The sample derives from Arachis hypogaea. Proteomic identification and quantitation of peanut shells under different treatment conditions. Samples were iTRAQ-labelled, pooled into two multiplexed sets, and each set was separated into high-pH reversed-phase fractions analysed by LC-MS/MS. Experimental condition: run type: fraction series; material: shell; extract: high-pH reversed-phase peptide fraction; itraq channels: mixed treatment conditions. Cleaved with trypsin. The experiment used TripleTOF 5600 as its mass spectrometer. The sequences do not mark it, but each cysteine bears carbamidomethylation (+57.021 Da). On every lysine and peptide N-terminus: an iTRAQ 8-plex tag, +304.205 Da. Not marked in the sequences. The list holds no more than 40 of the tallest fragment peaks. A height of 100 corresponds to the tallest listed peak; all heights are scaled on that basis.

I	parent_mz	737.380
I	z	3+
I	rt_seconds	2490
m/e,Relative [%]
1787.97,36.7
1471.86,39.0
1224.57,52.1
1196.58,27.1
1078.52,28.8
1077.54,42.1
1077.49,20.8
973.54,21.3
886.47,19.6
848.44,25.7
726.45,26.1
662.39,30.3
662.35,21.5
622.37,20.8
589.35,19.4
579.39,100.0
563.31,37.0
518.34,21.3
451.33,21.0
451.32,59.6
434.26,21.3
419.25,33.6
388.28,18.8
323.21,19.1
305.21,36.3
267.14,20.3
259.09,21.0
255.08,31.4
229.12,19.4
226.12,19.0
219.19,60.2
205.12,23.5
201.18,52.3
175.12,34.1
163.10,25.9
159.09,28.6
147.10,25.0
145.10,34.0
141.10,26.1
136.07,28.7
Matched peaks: 434.26 b1, 451.32 y1, 563.31 b2, 579.39 y3, 726.45 y4, 848.44 b5, 1077.49 b7, 1196.58 a8, 1224.57 b8
Match: EEVGEDNFFLFGAK
Certainty: 0.99
Could also be: -
Mods: only the fixed ones; Calculated mass: 2209.1517 Da; Matched intensity: 30%; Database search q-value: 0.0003; Precursor neutral mass: 2209.118 Da; Order not shown by the fragments: V3-E5, D6-N7, F9-L10, G12-A13